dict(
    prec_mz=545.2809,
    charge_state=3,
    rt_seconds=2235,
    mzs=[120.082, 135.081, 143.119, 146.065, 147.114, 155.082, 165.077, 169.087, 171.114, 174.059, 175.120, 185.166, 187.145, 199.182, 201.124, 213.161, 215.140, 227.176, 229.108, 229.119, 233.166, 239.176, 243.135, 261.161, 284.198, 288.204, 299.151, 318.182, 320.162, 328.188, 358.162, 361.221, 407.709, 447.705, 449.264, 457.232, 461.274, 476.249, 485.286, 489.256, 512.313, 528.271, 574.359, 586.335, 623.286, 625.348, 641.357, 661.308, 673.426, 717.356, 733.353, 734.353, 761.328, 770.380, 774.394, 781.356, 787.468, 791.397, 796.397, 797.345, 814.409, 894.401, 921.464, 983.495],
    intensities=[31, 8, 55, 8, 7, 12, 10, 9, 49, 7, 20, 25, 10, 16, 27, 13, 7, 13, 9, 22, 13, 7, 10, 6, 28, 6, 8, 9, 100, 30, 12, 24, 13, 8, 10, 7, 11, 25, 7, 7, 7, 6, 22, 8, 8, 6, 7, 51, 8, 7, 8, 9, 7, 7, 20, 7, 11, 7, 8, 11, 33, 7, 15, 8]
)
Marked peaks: 143.119 (a2), 171.114 (b2), 175.120 (y1), 284.198 (b3), 328.188 (internal-LVD), 358.162 (internal-DLE), 361.221 (y3), 447.705 (y8^2+), 457.232 (internal-VDLE), 476.249 (y4), 797.345 (y7), 894.401 (y8)
Sequences that fit:
1. AVLVDLEPGTM[Dioxidation]DSVR (0.85)
Modified residues: dioxidation on M11
Elemental formula: C68H116N18O26S
Theoretical neutral mass: 1632.8029 Da
Precursor mass error: +11.0 ppm
Explained intensity: 28%
Observed mass: 1632.821 Da
Order taken from the database: A1-V2, V4-E7, G9-M11, S13-V14

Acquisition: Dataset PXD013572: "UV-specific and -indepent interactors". The biological source of the sample is Homo sapiens. Sample details: strain: U2OS Flp-In/T-REx; material: cells, chromatin-enriched fraction; treatment: UV-C irradiation; dose: 20 J/m2; time: 1 h after UV; medium: DMEM with 10% fetal bovine serum. The proteins were cleaved with trypsin. Spectra were acquired by HCD fragmentation; the instrument was Q Exactive.